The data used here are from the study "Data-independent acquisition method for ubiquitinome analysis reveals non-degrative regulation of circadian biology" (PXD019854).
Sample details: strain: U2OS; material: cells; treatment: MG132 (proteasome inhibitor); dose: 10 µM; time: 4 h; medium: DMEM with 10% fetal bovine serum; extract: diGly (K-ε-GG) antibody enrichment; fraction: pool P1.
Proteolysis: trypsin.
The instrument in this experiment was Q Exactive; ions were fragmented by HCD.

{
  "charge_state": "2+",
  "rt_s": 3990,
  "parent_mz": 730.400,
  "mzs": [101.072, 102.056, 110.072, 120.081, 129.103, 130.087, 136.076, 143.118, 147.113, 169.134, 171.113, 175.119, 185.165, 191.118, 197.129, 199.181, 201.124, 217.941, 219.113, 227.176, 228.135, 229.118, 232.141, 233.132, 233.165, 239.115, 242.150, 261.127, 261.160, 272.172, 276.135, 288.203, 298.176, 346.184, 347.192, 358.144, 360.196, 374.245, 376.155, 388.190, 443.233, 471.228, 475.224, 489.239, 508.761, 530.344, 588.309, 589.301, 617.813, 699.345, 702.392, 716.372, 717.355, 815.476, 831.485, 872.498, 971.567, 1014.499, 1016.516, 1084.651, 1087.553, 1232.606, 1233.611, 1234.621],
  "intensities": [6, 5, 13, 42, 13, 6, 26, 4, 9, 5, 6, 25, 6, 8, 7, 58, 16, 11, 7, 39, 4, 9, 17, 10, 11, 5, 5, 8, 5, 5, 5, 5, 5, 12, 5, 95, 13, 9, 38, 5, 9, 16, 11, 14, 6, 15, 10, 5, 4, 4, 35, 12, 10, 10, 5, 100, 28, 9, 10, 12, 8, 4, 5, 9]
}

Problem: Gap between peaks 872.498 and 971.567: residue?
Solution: The interval measures 99.069 and matches valine (V), residue mass 99.068.

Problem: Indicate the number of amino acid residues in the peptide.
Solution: A total of 12 residues.

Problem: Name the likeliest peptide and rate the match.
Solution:
1. EVM[Oxidation]LVGIGDK[GG]IR 0.99

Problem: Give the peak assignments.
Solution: 872.50 [y7], 358.14 [b3-H2O], 376.16 [b3], 702.39 [y5], 971.57 [y8], 175.12 [y1], 471.23 [b4-H2O], 201.12 [a2], 530.34 [y3], 489.24 [b4], 360.20 [internal VM[Oxidation]L], 1084.65 [y9], 815.48 [y6], 588.31 [b5], 233.13 [internal M[Oxidation]L-CO], 229.12 [b2], 261.13 [internal M[Oxidation]L], 171.11 [internal GI], 288.20 [y2], 102.06 [a1], 143.12 [internal GI-CO], 228.14 [internal GIG]

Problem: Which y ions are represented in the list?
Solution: y1, y2, y3, y5, y6, y7, y8 and y9.

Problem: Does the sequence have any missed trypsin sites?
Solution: No missed cleavages.